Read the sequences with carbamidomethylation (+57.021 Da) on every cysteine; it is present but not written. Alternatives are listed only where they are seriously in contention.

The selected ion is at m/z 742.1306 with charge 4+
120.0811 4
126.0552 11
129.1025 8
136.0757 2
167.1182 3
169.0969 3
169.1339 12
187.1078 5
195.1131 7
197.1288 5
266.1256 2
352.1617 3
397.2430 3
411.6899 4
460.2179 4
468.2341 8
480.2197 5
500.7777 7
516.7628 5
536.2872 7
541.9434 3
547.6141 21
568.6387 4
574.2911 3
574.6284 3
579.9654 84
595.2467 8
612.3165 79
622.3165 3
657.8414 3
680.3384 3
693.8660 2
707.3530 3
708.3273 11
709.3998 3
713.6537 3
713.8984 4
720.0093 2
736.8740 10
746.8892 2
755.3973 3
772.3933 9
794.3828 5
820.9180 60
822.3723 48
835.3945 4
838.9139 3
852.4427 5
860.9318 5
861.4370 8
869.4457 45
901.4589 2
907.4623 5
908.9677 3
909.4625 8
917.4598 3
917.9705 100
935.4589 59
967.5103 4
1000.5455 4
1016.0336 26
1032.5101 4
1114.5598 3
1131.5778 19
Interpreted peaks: 1000.5455 is y8 | 500.7777 is y8^2+ | 622.3165 is y10^2+ +NE | 657.8414 is y11^2+ +A | 736.8740 is y13^2+ +SA | 772.3933 is y14^2+ +A | 820.9180 is y15^2+ +P | 547.6141 is y15^3+ | 869.4457 is y16^2+ +P | 579.9654 is y16^3+ | 917.9705 is y17^2+ +P | 612.3165 is y17^3+ | 967.5103 is y18^2+ +V | 1016.0336 is y19^2+ +P | 352.1617 is b3 +DVH | 480.2197 is b4 +Q | 595.2467 is b5 +D | 708.3273 is b6 +L | 822.3723 is b7 +N | 411.6899 is b7^2+ | 935.4589 is b8 +I | 468.2341 is b8^2+ | 1032.5101 is b9 +P | 516.7628 is b9^2+ | 1131.5778 is b10 +V | 860.9318 is y16-NH3^2+ | 908.9677 is y17-H2O^2+ | 909.4625 is y17-NH3^2+ | 1114.5598 is b10-NH3 | 187.1078 is a2 | 680.3384 is a6 | 794.3828 is a7 | 907.4623 is a8 | 167.1182 is internal PP-CO | 169.0969 is internal PA | 169.1339 is internal PV-CO | 195.1131 is internal PP | 197.1288 is internal PV | 266.1256 is internal HQ | 861.4370 is y16-NH3^2+ isotope
Assignment: DVHQDLNIPVPPPASAANEPNAKRQRM
Assignment confidence: 0.99
Not ruled out: nothing close
Mods: none
Theoretical neutral mass: 2964.4988 Da
Error: -1.9 ppm
Intensity explained: 89%
Cleavages seen: 15 of 26
From protein: Proteasome activator complex subunit 3 isoform X1 (LOC113498463, A0A7E5W0X8)
Position in protein: 56-82
Species: Trichoplusia ni
Observed mass: 2964.493 Da
Order taken from the database: D1-H3, S15-A16, N18-E19, P20-M27

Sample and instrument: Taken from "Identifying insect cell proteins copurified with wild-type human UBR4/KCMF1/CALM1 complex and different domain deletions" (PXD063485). The analysed material came from Trichoplusia ni. Experimental condition: strain: High Five cells; material: purified recombinant human UBR4/KCMF1/CALM1 complex with copurified insect proteins; extract: HisTrap affinity and size-exclusion purification. The proteins had been digested by Asp-N. Run on Orbitrap Exploris 480, fragmented with HCD.